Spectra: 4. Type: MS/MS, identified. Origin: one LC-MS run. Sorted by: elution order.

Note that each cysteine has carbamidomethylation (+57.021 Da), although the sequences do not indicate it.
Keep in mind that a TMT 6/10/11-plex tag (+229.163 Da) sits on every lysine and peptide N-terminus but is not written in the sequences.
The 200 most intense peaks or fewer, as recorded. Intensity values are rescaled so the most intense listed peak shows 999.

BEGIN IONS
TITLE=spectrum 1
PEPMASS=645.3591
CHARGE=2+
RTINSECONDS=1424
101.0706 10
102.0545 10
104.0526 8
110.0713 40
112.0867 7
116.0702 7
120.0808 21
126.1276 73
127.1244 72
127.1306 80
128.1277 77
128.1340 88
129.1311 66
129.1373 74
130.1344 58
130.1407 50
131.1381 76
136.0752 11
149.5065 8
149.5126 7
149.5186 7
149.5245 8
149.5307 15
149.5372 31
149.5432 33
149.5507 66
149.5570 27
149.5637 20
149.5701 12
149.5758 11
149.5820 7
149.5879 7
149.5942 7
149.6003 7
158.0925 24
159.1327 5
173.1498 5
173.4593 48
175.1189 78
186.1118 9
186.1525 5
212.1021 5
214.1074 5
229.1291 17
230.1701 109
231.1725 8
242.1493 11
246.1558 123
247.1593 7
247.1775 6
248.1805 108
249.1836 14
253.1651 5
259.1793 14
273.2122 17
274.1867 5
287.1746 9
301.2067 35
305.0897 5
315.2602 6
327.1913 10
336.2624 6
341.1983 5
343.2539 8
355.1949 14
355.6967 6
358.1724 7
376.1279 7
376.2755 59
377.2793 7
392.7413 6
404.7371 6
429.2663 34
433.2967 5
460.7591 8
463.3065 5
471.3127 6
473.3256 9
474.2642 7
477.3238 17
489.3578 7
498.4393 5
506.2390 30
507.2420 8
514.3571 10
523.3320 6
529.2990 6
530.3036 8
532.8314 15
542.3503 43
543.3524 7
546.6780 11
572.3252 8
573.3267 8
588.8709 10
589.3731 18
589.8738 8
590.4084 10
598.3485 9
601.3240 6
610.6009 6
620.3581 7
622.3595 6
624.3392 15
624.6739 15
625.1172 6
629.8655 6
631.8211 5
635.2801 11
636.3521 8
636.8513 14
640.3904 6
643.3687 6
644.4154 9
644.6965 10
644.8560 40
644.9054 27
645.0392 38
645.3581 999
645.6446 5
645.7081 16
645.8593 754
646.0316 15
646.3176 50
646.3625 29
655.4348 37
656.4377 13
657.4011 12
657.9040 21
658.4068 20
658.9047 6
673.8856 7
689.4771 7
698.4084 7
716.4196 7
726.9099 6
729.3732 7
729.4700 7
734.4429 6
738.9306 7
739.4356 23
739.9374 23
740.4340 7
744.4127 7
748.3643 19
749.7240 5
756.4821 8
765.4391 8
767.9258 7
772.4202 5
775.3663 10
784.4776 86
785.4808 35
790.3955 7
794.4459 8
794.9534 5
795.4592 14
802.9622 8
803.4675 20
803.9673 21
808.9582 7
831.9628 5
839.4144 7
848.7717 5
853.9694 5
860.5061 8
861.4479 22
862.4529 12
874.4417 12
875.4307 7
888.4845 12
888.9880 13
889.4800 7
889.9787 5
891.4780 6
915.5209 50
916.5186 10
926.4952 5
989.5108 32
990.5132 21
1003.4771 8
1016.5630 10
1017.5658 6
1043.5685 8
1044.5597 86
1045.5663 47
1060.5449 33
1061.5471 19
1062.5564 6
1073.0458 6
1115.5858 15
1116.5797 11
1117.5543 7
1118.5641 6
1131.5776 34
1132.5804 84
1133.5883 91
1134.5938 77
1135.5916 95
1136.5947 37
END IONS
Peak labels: 175.1189 y1 +R, 246.1558 y2 +A, 506.2390 y4 +ME, 635.2801 y5 +E, 748.3643 y6 +L, 861.4479 y7 +L, 989.5108 y8 +Q, 301.2067 b1 +A, 429.2663 b2 +Q, 542.3503 b3 +L, 655.4348 b4 +L, 784.4776 b5 +E, 915.5209 b6 +M, 1044.5597 b7 +E, 1115.5858 b8 +A, 158.0925 y1-NH3, 229.1291 y2-NH3, 358.1724 y3-NH3, 273.2122 a1, 514.3571 a3, 756.4821 a5, 1016.5630 a7, 636.3521 precursor-H2O 2+, 636.8513 precursor-NH3 2+, 645.3581 precursor 2+, 101.0706 imm Q, 102.0545 imm E, 104.0526 imm M, 112.0867 imm R-NH3, 230.1701 cleaved tag, 126.1276 reporter ion, 127.1244 reporter ion, 127.1306 reporter ion, 128.1277 reporter ion, 128.1340 reporter ion, 129.1311 reporter ion, 129.1373 reporter ion, 130.1344 reporter ion, 130.1407 reporter ion, 131.1381 reporter ion, 231.1725 cleaved tag M+1, 247.1593 y2 M+1, 507.2420 y4 M+1, 543.3524 b3 M+1, 645.8593 precursor 2+ M+1, 646.3625 precursor 2+ M+2, 656.4377 b4 M+1, 785.4808 b5 M+1, 862.4529 y7 M+1, 916.5186 b6 M+1, 990.5132 y8 M+1, 1017.5658 a7 M+1, 1045.5663 b7 M+1, 1116.5797 b8 M+1
Putative peptide: AQLLEMEAR 99%
Calculated monoisotopic mass: 1288.7012 Da
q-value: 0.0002
Source protein: Coiled-coil domain-containing protein 166 (CCDC166, P0CW27)
Protein's organism: Homo sapiens
Order not shown by the fragments: none

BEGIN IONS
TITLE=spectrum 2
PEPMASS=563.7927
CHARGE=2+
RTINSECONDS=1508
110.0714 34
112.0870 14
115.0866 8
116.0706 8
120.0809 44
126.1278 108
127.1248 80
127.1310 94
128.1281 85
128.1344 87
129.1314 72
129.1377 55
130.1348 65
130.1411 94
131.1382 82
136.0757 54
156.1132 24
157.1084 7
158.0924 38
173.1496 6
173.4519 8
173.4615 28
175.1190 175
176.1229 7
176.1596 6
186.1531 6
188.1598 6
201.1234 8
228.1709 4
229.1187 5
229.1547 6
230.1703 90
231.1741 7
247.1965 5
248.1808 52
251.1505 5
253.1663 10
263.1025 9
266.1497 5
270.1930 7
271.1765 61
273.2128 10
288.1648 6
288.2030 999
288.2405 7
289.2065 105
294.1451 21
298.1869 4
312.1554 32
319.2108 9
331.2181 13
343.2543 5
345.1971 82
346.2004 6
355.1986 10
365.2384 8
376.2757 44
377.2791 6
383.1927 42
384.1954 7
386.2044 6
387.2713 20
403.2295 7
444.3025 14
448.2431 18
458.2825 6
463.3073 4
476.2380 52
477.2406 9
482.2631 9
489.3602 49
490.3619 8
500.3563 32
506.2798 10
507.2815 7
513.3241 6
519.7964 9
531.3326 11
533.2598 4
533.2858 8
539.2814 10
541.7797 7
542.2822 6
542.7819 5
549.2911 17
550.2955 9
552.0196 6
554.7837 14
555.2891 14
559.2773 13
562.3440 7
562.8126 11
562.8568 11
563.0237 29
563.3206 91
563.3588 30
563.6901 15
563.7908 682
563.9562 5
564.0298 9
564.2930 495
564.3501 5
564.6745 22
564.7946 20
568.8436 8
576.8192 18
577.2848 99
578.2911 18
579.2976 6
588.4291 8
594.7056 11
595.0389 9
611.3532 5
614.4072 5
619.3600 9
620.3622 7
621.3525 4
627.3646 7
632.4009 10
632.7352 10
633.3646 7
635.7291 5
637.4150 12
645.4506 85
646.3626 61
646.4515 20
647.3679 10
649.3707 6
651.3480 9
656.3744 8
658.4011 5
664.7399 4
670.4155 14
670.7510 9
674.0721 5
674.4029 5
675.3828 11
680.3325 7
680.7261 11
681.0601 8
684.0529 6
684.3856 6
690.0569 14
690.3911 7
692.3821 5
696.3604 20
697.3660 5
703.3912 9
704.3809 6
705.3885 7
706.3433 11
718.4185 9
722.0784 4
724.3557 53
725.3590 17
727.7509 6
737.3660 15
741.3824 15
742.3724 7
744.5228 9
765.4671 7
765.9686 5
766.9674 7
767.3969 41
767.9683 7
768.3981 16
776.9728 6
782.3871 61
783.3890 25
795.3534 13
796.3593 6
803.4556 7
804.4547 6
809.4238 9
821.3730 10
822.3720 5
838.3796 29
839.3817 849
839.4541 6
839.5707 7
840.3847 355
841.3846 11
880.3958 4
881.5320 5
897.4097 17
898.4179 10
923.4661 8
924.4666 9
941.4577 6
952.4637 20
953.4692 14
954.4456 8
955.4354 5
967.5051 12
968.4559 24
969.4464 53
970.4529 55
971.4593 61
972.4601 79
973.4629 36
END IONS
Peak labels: 175.1190 y1 +R, 288.2030 y2 +L, 403.2295 y3 +D, 651.3480 y5 +TF, 782.3871 y6 +M, 345.1971 b1 +D, 476.2380 b2 +M, 577.2848 b3 +T, 724.3557 b4 +F, 839.3817 b5 +D, 952.4637 b6 +L, 157.1084 y1-H2O, 158.0924 y1-NH3, 270.1930 y2-H2O, 271.1765 y2-NH3, 386.2044 y3-NH3, 559.2773 b3-H2O, 706.3433 b4-H2O, 821.3730 b5-H2O, 448.2431 a2, 549.2911 a3, 696.3604 a4, 924.4666 a6, 554.7837 precursor-H2O 2+, 563.7908 precursor 2+, 201.1234 DL-CO internal, 229.1187 DL internal, 263.1025 FD internal, 112.0870 imm R-NH3, 120.0809 imm F, 230.1703 cleaved tag, 126.1278 reporter ion, 127.1248 reporter ion, 127.1310 reporter ion, 128.1281 reporter ion, 128.1344 reporter ion, 129.1314 reporter ion, 129.1377 reporter ion, 130.1348 reporter ion, 130.1411 reporter ion, 131.1382 reporter ion, 176.1229 y1 M+1, 231.1741 cleaved tag M+1, 289.2065 y2 M+1, 346.2004 b1 M+1, 477.2406 b2 M+1, 550.2955 a3 M+1, 555.2891 precursor-H2O 2+ M+1, 564.2930 precursor 2+ M+1, 564.7946 precursor 2+ M+2, 578.2911 b3 M+1, 579.2976 b3 M+2, 697.3660 a4 M+1, 725.3590 b4 M+1, 783.3890 y6 M+1, 822.3720 b5-H2O M+1, 840.3847 b5 M+1, 841.3846 b5 M+2, 953.4692 b6 M+1
Putative peptide: DMTFDLR 99%
Calculated monoisotopic mass: 1125.5691 Da
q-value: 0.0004
Source protein: Prostate and testis expressed protein 3 (PATE3, B3GLJ2)
Protein's organism: Homo sapiens
Order not shown by the fragments: none

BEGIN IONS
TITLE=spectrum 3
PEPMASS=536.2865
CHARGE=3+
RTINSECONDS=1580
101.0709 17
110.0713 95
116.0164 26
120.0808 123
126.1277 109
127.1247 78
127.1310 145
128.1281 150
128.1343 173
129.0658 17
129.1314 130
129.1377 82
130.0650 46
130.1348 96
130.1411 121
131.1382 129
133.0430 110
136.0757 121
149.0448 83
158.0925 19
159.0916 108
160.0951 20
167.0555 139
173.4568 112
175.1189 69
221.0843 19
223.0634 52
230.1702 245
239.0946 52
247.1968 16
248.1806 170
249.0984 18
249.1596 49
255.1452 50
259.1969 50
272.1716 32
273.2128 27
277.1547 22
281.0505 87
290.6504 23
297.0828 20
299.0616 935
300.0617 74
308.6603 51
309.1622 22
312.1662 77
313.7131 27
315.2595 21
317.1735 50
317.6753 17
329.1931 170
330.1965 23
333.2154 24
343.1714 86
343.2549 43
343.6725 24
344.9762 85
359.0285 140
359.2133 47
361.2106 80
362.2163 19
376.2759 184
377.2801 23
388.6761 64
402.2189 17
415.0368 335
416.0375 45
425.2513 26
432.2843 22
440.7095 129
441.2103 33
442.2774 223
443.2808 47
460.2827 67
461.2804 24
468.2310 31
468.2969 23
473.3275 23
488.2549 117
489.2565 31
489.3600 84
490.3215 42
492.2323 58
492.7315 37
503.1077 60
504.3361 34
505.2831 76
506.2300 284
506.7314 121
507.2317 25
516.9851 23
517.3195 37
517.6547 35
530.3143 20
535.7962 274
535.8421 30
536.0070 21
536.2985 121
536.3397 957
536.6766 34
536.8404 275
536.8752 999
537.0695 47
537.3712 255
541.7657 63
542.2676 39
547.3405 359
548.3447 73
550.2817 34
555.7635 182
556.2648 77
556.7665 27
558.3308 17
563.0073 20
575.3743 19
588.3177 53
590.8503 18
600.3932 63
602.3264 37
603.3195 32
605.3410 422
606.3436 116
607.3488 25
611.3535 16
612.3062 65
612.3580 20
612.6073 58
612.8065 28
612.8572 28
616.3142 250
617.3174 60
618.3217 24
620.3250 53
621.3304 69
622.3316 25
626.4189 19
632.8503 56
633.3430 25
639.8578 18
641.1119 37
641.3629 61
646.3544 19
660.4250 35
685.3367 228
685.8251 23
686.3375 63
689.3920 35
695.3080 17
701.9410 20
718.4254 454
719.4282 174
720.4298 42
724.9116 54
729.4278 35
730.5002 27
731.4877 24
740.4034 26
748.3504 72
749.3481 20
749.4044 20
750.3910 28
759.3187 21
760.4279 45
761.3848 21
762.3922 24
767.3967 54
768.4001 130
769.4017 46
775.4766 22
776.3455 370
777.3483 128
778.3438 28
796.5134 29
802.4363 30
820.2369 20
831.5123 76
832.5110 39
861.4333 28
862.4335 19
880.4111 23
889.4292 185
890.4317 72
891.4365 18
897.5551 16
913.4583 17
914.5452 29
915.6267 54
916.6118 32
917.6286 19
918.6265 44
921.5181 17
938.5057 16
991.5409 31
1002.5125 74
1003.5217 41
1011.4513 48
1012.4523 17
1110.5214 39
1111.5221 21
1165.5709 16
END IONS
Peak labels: 175.1189 y1 +R, 272.1716 y2 +P, 329.1931 y3 +G, 442.2774 y4 +L, 605.3410 y5 +Y, 718.4254 y6 +L, 831.5123 y7 +I, 991.5409 y8 +C, 359.2133 b1 +E, 488.2549 b2 +E, 616.3142 b3 +Q, 776.3455 b4 +C, 889.4292 b5 +I, 1002.5125 b6 +L, 1165.5709 b7 +Y, 158.0925 y1-NH3, 255.1452 y2-NH3, 312.1662 y3-NH3, 425.2513 y4-NH3, 759.3187 b4-NH3, 588.3177 a3, 748.3504 a4, 861.4333 a5, 101.0709 imm Q, 133.0430 imm C(cam), 136.0757 imm Y, 230.1702 cleaved tag, 126.1277 reporter ion, 127.1247 reporter ion, 127.1310 reporter ion, 128.1281 reporter ion, 128.1343 reporter ion, 129.1314 reporter ion, 129.1377 reporter ion, 130.1348 reporter ion, 130.1411 reporter ion, 131.1382 reporter ion, 330.1965 y3 M+1, 443.2808 y4 M+1, 489.2565 b2 M+1, 606.3436 y5 M+1, 607.3488 y5 M+2, 617.3174 b3 M+1, 618.3217 b3 M+2, 719.4282 y6 M+1, 720.4298 y6 M+2, 749.3481 a4 M+1, 777.3483 b4 M+1, 832.5110 y7 M+1, 862.4335 a5 M+1, 890.4317 b5 M+1, 891.4365 b5 M+2, 1003.5217 b6 M+1
Putative peptide: EEQCILYLGPR 99%
Calculated monoisotopic mass: 1605.8388 Da
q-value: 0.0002
Source protein: Peptidyl-prolyl cis-trans isomerase FKBP5 (FKBP5, Q13451)
Protein's organism: Homo sapiens
Order not shown by the fragments: none

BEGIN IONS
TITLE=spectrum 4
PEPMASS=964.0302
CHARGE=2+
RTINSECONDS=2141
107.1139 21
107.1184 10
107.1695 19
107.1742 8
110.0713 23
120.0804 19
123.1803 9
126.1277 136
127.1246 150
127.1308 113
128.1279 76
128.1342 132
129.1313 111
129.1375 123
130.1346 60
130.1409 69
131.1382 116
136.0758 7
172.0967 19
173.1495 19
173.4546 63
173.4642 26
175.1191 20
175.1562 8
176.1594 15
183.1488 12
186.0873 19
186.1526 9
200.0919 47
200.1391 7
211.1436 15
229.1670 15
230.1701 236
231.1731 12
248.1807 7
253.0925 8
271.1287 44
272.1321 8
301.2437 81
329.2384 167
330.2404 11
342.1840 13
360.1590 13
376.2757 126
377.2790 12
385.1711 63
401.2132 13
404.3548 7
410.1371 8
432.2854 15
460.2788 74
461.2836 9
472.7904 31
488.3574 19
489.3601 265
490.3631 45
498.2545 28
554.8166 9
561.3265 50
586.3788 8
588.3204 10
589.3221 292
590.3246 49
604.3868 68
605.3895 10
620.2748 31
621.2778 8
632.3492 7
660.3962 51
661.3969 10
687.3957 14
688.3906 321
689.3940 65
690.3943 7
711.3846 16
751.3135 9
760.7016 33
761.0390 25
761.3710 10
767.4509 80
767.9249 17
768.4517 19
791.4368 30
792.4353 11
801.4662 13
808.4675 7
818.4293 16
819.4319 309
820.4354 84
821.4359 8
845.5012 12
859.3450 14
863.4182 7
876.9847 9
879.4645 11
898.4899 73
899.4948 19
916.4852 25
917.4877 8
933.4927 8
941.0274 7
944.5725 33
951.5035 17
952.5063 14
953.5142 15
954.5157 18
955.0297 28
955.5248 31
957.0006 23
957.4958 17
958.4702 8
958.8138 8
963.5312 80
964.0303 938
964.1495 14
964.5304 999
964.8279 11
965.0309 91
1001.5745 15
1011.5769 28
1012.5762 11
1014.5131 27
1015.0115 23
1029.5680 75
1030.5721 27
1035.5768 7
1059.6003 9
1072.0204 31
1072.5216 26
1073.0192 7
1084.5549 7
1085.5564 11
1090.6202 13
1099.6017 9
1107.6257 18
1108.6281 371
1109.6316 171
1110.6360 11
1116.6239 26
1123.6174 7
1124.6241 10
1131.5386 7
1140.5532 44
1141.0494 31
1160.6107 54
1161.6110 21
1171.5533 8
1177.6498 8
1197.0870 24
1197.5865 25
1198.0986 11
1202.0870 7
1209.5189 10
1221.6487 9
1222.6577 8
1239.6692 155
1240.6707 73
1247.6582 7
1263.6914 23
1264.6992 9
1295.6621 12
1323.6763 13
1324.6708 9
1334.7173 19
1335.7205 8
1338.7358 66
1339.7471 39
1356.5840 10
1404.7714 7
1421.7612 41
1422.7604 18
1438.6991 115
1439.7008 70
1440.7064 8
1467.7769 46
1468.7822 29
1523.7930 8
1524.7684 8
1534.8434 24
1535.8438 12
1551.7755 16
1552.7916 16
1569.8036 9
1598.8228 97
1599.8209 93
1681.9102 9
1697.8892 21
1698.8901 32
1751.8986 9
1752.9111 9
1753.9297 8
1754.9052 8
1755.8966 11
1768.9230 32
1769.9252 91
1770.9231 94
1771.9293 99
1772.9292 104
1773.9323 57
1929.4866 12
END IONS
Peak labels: 376.2757 y1 +K, 489.3601 y2 +L, 604.3868 y3 +D, 767.4509 y4 +Y, 898.4899 y5 +M, 1011.5769 y6 +L, 1108.6281 y7 +P, 554.8166 y7 2+, 1239.6692 y8 +M, 1338.7358 y9 +V, 1467.7769 y10 +E, 1598.8228 y11 +M, 329.2384 b1 +V, 460.2788 b2 +M, 589.3221 b3 +E, 688.3906 b4 +V, 819.4319 b5 +M, 916.4852 b6 +P, 1029.5680 b7 +L, 1160.6107 b8 +M, 1323.6763 b9 +Y, 1438.6991 b10 +D, 1551.7755 b11 +L, 586.3788 y3-H2O, 1090.6202 y7-H2O, 1221.6487 y8-H2O, 301.2437 a1, 432.2854 a2, 561.3265 a3, 660.3962 a4, 791.4368 a5, 1001.5745 a7, 1523.7930 a11, 955.0297 precursor-H2O 2+, 964.0303 precursor 2+, 183.1488 PL-CO internal, 211.1436 PL internal, 342.1840 MPL internal, 360.1590 MEV internal, 410.1371 MYD internal, 620.2748 PLMYD internal, 136.0758 imm Y, 230.1701 cleaved tag, 126.1277 reporter ion, 127.1246 reporter ion, 127.1308 reporter ion, 128.1279 reporter ion, 128.1342 reporter ion, 129.1313 reporter ion, 129.1375 reporter ion, 130.1346 reporter ion, 130.1409 reporter ion, 131.1382 reporter ion, 231.1731 cleaved tag M+1, 330.2404 b1 M+1, 377.2790 y1 M+1, 461.2836 b2 M+1, 490.3631 y2 M+1, 590.3246 b3 M+1, 605.3895 y3 M+1, 621.2778 PLMYD internal M+1, 661.3969 a4 M+1, 689.3940 b4 M+1, 690.3943 b4 M+2, 768.4517 y4 M+1, 792.4353 a5 M+1, 820.4354 b5 M+1, 821.4359 b5 M+2, 899.4948 y5 M+1, 917.4877 b6 M+1, 955.5248 precursor-H2O 2+ M+1, 964.5304 precursor 2+ M+1, 965.0309 precursor 2+ M+2, 1012.5762 y6 M+1, 1030.5721 b7 M+1, 1109.6316 y7 M+1, 1110.6360 y7 M+2, 1161.6110 b8 M+1, 1222.6577 y8-H2O M+1, 1240.6707 y8 M+1, 1324.6708 b9 M+1, 1339.7471 y9 M+1, 1439.7008 b10 M+1, 1440.7064 b10 M+2, 1468.7822 y10 M+1, 1552.7916 b11 M+1, 1599.8209 y11 M+1
Putative peptide: VMEVMPLMYDLK 99%
Calculated monoisotopic mass: 1926.0434 Da
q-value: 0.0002
Source protein: Pyruvate dehydrogenase phosphatase regulatory subunit, mitochondrial (PDPR, Q8NCN5)
Protein's organism: Homo sapiens
Order not shown by the fragments: none

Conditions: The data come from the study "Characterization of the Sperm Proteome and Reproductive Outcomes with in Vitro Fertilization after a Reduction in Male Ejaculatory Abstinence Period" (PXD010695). The material is from Homo sapiens. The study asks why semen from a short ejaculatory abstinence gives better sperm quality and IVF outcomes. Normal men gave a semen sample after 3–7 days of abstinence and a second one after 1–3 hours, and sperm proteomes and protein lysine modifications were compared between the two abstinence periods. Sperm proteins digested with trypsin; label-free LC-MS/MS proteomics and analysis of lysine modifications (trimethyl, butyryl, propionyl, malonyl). Digestion enzyme: trypsin. Note that the data were acquired on Orbitrap Fusion with HCD fragmentation.